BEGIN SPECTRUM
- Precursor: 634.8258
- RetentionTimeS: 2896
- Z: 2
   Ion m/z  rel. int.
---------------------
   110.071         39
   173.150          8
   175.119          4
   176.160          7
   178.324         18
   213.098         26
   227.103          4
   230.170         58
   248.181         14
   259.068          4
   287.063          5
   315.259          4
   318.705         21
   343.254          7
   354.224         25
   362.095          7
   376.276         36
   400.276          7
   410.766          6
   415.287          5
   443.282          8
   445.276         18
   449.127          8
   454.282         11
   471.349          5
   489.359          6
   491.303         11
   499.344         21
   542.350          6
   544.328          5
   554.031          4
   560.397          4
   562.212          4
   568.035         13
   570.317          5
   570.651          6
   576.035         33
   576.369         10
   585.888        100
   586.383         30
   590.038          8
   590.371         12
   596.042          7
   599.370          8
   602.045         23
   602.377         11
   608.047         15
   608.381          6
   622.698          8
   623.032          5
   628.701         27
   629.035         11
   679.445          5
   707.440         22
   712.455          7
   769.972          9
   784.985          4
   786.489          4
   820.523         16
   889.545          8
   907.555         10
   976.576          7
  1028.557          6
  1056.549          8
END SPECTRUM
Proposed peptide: (+229.16)-LGVHALSC(+45.99)HG 0.99
PTMs: a TMT 6/10/11-plex tag on the N-terminus and methylthio (MMTS) blocking on C8
Calculated monoisotopic mass: 1267.6368 Da
Mass error: +0.2 ppm
Share of listed intensity explained: 37%
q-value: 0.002
Protein: L-lactate dehydrogenase A chain (Ldha, P06151)
Position in protein: 178-187
Observed mass: 1267.637 Da
Termini: one end was not made by the enzyme
Stretches of unproven order: H4-A5, H9-G10
Interpreted peaks:
mz,ion
213.098,y2+
362.095,y3+
449.127,y4+
562.212,y5+
343.254,b1+
400.276,b2+
499.344,b3+
707.440,b5+
354.224,b5++
820.523,b6+
410.766,b6++
907.555,b7+
454.282,b7++
1056.549,b8+
889.545,b7-H2O+
445.276,b7-H2O++
315.259,a1+
471.349,a3+
679.445,a5+
1028.557,a8+
110.071,H immonium
230.170,tag ion

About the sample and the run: The sample comes from Mus musculus. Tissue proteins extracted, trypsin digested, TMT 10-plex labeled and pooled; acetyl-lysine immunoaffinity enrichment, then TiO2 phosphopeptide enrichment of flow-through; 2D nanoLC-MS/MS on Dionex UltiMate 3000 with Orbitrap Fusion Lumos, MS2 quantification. Conditions of this sample: strain: C57BL/6J; material: quadriceps muscle; extract: TiO2 phosphopeptide enrichment (acetyl-lysine flow-through); sex: male; mixed groups: young, aged, aged + Corylin, pooled reference. Protease: trypsin. Spectra were acquired on Orbitrap Fusion Lumos.